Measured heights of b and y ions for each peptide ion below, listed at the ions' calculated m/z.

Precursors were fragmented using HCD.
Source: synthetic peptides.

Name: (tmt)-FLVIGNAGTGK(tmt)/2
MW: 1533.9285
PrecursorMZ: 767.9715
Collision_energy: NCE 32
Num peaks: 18
376.28 12 y1
377.24 53 b1
433.30 19 y2
490.32 83 b2
534.34 10 y3
589.39 100 b3
591.37 32 y4
662.40 20 y5
702.48 48 b4
776.45 19 y6
833.47 88 y7
873.54 19 b6
944.58 16 b7
946.55 75 y8
1001.60 7 b8
1045.62 36 y9
1102.65 7 b9
1158.70 29 y10

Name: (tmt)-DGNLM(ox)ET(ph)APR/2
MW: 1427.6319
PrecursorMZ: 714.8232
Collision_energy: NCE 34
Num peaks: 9
175.12 35 y1
272.17 98 y2
343.21 100 y3
345.20 54 b1
402.22 10 b2
516.26 62 b3
629.35 37 b4
776.38 12 b5
905.42 25 b6

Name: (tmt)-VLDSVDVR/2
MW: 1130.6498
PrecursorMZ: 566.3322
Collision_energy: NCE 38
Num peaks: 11
175.12 15 y1
274.19 100 y2
329.24 12 b1
442.32 4 b2
557.35 18 b3
575.31 8 y5
644.38 7 b4
690.34 1 y6
743.45 3 b5
803.43 3 y7
858.48 39 b6

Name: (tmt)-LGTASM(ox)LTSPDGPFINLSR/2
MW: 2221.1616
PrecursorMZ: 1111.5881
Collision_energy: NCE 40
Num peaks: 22
175.12 10 y1
262.15 3 y2
343.25 13 b1
375.24 3 y3
400.28 10 b2
489.28 4 y4
501.32 13 b3
572.36 11 b4
602.36 2 y5
659.39 13 b5
806.43 2 b6
846.48 5 y7
903.50 100 y8
919.51 1 b7
1018.53 2 y9
1020.56 2 b8
1107.59 2 b9
1115.58 8 y10
1202.62 7 y11
1303.66 5 y12
1416.75 3 y13
1473.75 3 b13

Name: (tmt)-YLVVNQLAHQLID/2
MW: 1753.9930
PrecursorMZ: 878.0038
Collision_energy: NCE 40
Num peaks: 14
247.13 3 y2
393.23 36 b1
405.23 2 y7++
506.32 56 b2
605.39 100 b3
625.33 5 y5
634.37 17 b9++
698.40 17 b10++
704.45 67 b4
754.94 2 b11++
818.50 38 b5
946.56 66 b6
1059.64 33 b7
1130.68 38 b8

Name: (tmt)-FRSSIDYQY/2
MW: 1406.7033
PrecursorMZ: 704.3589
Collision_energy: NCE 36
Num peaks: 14
182.08 4 y1
310.14 2 y2
354.21 4 b4++
377.24 1 b1
410.75 1 b5++
468.26 100 b6++
533.34 1 b2
549.79 9 b7++
613.82 13 b8++
707.40 3 b4
820.49 3 b5
935.51 38 b6
1098.58 8 b7
1226.64 2 b8

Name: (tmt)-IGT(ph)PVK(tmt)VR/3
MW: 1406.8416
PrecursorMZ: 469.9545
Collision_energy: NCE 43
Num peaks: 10
175.12 83 y1
274.19 9 y2
316.23 7 y3++
343.25 33 b1
365.76 3 y4++
400.28 33 b2
414.29 100 y5++
631.45 4 y3
730.51 3 y4
827.57 9 y5

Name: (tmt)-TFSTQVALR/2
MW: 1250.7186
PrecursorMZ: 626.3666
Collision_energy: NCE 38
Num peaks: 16
175.12 100 y1
288.20 8 y2
331.22 30 b1
359.24 8 y3
458.31 5 y4
478.29 11 b2
565.32 13 b3
586.37 4 y5
666.37 11 b4
687.41 4 y6
774.45 9 y7
794.42 36 b5
893.49 15 b6
921.52 15 y8
964.53 14 b7
1077.61 6 b8

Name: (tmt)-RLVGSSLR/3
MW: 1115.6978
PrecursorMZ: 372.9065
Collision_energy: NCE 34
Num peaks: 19
175.12 81 y1
193.64 31 b1++
231.64 4 y4++
250.18 5 b2++
288.20 10 y2
299.72 3 b3++
328.23 4 b4++
366.22 3 y7++
371.74 16 b5++
375.24 24 y3
386.27 5 b1
415.26 82 b6++
462.27 26 y4
471.80 21 b7++
519.29 100 y5
618.36 17 y6
731.44 11 y7
742.48 1 b5
829.51 8 b6

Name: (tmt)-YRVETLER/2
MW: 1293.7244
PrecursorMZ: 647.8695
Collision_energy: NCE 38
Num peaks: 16
175.12 100 y1
304.16 4 y2
389.23 4 b4++
393.23 4 b1
417.25 5 y3
439.75 4 b5++
451.76 4 y7++
496.29 4 b6++
518.29 16 y4
549.33 7 b2
560.81 17 b7++
746.40 9 y6
777.45 9 b4
878.49 3 b5
991.58 3 b6
1120.62 24 b7

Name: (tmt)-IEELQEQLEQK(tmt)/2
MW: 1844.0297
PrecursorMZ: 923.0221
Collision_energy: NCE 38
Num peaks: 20
343.25 64 b1
376.28 71 y1
472.30 66 b2
504.33 71 y2
601.34 100 b3
633.38 50 y3
714.42 63 b4
746.46 32 y4
842.48 55 b5
874.52 27 y5
971.52 49 b6
1003.56 27 y6
1099.58 48 b7
1131.62 20 y7
1212.67 24 b8
1244.70 20 y8
1341.71 20 b9
1373.75 9 y9
1469.77 8 b10
1502.79 17 y10